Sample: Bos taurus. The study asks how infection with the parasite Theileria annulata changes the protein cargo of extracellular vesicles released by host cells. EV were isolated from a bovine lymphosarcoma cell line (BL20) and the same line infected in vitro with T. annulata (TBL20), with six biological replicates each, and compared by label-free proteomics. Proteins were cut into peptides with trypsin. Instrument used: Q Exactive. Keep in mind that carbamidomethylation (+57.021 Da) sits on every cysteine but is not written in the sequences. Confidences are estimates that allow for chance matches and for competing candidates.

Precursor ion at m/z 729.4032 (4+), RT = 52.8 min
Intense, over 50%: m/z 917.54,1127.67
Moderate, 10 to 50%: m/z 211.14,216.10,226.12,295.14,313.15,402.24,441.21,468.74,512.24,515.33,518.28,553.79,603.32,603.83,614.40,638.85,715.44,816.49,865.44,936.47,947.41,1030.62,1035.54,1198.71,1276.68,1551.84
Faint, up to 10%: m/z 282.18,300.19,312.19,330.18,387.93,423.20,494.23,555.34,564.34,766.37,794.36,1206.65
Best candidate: IKEEHEVAVLGAPQSQAPLTTTVINIR
Probability correct: 0.50
Not ruled out: LKEEHEVAVLGAPQSQAPLTTTVINIR - 0.50
Measured neutral mass: 2913.584 Da
Fragment matches (first sequence):
402.24: y3+
515.33: y4+
614.40: y5+
715.44: y6+
816.49: y7+
917.54: y8+
1030.62: y9+
1127.67: y10+
564.34: y10++
1198.71: y11+
766.37: b6+
865.44: b7+
936.47: b8+
468.74: b8++
1035.54: b9+
518.28: b9++
603.32: b11++
1276.68: b12+
638.85: b12++
555.34: y10-H2O++
211.14: internal-PL
216.10: internal-QS
226.12: internal-PQ
282.18: internal-APL
295.14: internal-PQS-H2O
312.19: internal-PLT
313.15: internal-PQS
441.21: internal-PQSQ
512.24: internal-PQSQA
603.83: b11++ iso1